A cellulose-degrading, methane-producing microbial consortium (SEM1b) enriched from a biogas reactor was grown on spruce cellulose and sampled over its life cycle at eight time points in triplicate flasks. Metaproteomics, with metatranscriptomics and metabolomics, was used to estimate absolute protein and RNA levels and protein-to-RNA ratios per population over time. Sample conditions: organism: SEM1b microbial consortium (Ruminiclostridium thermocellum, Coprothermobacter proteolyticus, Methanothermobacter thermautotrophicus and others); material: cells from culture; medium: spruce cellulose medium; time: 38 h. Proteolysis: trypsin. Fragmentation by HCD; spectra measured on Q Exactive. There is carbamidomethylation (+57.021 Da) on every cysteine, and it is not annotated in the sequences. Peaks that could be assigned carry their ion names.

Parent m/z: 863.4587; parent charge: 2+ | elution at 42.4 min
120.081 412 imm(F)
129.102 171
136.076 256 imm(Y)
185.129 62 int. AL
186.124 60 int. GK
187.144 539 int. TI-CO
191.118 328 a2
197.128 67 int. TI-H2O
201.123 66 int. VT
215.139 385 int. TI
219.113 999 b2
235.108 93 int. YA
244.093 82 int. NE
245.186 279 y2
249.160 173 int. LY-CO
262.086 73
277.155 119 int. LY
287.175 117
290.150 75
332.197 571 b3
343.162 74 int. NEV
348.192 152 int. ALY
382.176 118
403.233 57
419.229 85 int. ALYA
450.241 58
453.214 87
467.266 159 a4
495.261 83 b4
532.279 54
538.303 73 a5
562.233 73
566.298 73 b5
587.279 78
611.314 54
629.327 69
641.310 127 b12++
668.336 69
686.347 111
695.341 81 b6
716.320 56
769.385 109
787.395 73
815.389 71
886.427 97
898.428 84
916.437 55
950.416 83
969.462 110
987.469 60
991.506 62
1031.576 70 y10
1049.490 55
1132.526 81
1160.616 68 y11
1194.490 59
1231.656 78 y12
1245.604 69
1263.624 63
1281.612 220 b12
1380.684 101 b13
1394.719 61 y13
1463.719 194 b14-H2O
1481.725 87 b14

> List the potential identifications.
FALYAEGTGKNEVTIL 99%

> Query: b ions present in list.
b2, b3, b4, b5, b6, b12, b13 and b14.